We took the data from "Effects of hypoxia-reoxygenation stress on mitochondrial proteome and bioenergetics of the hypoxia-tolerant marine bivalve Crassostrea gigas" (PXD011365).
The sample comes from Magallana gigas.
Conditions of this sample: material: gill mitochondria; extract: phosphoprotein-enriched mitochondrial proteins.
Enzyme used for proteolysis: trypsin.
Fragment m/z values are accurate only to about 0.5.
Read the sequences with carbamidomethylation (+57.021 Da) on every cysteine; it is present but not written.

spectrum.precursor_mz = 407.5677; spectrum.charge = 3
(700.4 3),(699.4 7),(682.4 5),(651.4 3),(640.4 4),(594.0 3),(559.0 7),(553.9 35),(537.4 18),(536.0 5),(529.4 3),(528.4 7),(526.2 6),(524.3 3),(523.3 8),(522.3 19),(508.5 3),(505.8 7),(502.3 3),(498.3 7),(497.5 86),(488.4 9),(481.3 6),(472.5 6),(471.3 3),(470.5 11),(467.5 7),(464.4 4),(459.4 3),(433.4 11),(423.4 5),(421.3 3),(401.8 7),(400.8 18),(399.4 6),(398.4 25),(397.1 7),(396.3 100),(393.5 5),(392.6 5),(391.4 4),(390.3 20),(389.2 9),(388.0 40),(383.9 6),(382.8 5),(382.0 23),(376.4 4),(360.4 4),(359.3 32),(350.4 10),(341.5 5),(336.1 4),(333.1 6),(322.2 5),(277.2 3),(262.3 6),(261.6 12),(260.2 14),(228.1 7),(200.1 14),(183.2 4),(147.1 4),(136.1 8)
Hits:
- NLKVDEYVIK | 99%
PTMs: none
Chemical formula: C56H93N13O17
Theoretical neutral mass: 1219.6812 Da
Intensity explained: 37%
Peak identities:
136.1,imm(Y)
147.1,y1
200.1,a2
260.2,y2
350.4,b6^2+
359.3,y3
360.4,y3 isotope
433.4,y7^2+
488.4,y8-18^2+
497.5,y8^2+
522.3,y4
523.3,y4 isotope
553.9,y9^2+
651.4,y5
699.4,b6
700.4,b6 isotope